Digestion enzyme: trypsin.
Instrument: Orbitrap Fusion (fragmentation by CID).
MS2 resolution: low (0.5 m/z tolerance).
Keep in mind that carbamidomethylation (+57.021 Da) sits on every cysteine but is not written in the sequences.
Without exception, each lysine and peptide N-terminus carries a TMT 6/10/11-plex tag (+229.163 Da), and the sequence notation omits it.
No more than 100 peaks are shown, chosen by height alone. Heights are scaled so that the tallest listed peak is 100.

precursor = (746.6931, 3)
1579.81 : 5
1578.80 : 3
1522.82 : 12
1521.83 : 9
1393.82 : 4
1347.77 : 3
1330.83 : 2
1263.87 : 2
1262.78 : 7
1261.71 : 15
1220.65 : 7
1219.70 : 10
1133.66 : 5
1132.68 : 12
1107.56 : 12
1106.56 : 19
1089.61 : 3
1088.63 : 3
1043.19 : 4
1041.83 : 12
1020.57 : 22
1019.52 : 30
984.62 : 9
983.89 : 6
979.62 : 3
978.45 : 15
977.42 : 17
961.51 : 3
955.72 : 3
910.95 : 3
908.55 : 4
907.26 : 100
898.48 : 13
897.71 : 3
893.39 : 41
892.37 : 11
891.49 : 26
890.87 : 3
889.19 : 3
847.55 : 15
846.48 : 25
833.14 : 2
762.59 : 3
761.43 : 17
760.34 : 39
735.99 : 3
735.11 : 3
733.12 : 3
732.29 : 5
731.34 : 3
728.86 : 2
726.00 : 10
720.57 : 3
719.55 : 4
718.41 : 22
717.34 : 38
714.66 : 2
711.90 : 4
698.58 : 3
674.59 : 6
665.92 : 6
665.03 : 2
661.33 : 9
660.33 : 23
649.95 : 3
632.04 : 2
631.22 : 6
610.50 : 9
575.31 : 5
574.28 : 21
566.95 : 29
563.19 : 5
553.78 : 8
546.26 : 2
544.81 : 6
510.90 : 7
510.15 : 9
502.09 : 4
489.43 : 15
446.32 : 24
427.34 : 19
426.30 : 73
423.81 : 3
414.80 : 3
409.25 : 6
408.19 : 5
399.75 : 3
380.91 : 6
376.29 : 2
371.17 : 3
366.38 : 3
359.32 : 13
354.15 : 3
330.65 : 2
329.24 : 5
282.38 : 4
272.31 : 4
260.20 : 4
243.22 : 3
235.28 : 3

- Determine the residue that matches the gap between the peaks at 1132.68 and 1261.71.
  The residue mass of glutamate (E) is 129.04, which matches the gap of 129.03.

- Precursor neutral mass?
  It comes to 2237.057 Da, via (m/z − 1.00728) × 3.

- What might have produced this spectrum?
  SEQWMQLEMEGPHPGPR (prob. 0.99)

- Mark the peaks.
    272.31 y2
  329.24 y3
  359.32 y7²⁺
  409.25 y4-NH3
  423.81 y8²⁺
  426.30 y4
  427.34 y4 13C
  446.32 b2
  489.43 y9²⁺
  553.78 y10²⁺
  566.95 b7²⁺
  574.28 b3
  575.31 b3 13C
  610.50 y11²⁺
  660.33 y6
  661.33 y6 13C
  674.59 y12²⁺
  717.34 y7
  718.41 y7 13C
  760.34 b4
  833.14 y14²⁺
  846.48 y8
  847.55 y8 13C
  891.49 b5
  892.37 b5 13C
  907.26 b13²⁺
  955.72 b14²⁺
  961.51 y16²⁺
  977.42 y9
  1019.52 b6
  1020.57 b6 13C
  1106.56 y10
  1107.56 y10 13C
  1132.68 b7
  1133.66 b7 13C
  1219.70 y11
  1220.65 y11 13C
  1261.71 b8
  1262.78 b8 13C
  1347.77 y12
  1521.83 b10
  1578.80 b11